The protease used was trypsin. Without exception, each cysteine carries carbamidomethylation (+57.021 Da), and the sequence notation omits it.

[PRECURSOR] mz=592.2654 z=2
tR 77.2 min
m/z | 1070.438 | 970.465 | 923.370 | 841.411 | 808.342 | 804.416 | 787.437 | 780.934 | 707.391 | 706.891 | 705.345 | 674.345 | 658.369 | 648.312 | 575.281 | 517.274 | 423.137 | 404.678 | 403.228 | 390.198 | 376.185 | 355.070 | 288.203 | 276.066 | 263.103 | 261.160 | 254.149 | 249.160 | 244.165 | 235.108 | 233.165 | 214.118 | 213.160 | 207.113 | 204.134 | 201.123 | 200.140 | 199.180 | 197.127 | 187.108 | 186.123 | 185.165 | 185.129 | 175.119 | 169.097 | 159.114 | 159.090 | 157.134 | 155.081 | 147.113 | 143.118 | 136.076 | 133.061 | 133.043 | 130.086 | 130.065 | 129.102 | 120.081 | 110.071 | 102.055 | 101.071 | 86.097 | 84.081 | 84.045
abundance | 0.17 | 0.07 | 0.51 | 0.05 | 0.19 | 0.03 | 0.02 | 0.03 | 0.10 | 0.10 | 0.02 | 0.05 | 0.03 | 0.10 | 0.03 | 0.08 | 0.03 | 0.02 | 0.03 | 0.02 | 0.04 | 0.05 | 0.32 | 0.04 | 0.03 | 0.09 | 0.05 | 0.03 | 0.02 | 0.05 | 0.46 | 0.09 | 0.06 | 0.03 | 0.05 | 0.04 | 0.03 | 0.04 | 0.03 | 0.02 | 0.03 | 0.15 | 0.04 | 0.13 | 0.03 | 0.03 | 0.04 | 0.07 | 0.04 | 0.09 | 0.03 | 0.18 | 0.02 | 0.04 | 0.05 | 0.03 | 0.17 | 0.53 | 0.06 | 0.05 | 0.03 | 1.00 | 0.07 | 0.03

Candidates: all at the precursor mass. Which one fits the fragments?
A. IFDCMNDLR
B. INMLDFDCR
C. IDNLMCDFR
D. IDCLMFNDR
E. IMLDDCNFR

It's A: IFDCMNDLR. Ion matches (b and y): 11 for A, 2 for B, 2 for C, 2 for D and 2 for E.

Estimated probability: 99%
Labelled peaks: y1 (175.12), y2 (288.20), y3 (403.23), y4 (517.27), y5 (648.31), y6 (808.34), y6++ (404.68), y7 (923.37), y8 (1070.44), b2 (261.16), b3 (376.19), a2 (233.17), FD-CO internal (235.11), FD internal (263.10), DC internal (276.07), Imm-L/I (86.10), Imm-F (120.08), Imm-C(cam) (133.04)